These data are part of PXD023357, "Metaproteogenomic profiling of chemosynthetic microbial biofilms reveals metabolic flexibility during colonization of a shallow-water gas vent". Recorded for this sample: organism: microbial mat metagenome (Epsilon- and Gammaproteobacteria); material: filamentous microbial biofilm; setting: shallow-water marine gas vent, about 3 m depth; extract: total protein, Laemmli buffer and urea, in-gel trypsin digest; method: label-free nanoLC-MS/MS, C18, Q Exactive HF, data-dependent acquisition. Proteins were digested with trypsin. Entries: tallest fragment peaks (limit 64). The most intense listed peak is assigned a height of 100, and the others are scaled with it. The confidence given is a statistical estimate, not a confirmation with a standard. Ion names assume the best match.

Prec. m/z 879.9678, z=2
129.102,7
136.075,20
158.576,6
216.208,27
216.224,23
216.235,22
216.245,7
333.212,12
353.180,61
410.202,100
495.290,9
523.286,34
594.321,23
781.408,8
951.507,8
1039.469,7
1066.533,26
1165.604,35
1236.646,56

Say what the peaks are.
y3 333.212; y7 781.408; y9 951.507; y10 1066.533; y11 1165.604; y12 1236.646; b3 353.180; b4 410.202; b5 523.286; b6 594.321; y1-H2O 129.102; a5 495.290

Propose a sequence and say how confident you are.
[-17.0265]-QLQGIAVDAVFDSVSVK
Match probability: 0.99

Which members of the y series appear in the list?
y3, y7, y9, y10, y11 and y12.

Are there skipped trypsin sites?
There are none.

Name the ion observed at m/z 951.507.
m/z 951.507 corresponds to y9, i.e. the last 9 residues (AVFDSVSVK), charge 1+.

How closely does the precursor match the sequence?
Expected m/z 879.9673; deviation +0.6 ppm.